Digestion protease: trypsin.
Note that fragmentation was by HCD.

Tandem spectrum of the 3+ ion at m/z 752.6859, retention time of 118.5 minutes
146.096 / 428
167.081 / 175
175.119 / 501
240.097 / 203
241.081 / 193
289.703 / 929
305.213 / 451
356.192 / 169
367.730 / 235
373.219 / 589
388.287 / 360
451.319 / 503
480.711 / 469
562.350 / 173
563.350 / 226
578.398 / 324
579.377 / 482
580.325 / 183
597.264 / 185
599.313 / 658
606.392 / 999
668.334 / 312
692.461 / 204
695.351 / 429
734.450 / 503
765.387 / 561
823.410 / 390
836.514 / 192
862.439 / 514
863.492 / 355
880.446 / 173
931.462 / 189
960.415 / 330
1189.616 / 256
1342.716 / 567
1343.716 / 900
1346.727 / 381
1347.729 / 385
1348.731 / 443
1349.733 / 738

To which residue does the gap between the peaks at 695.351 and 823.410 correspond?
The residue mass of glutamine (Q) is 128.059, which matches the gap of 128.059.

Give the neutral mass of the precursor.
Mass (neutral) 2255.036 Da, computed as (m/z − 1.00728) × 3.

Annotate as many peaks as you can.
tag ion 305.21
y1+ 451.32
y2-NH3+ 562.35
y2+ 579.38
b3+ 580.33
y10-H3PO4++ 668.33
y3+ 692.46
b4+ 695.35
b5+ 823.41
y5+ 836.51

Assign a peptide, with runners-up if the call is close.
(tmtpro)-SSTDQGS(ph)DEEGSLQK(tmtpro)
Posterior probability: 0.99

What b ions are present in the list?
b3, b4 and b5.

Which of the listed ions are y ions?
y1, y2, y3 and y5.

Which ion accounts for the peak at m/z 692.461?
m/z 692.461: y3+, the last 3 residues (LQK), charge 1+.

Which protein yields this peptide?
General transcription factor 3C polypeptide 1 (GTF3C1, Q12789), residues 1062 to 1076.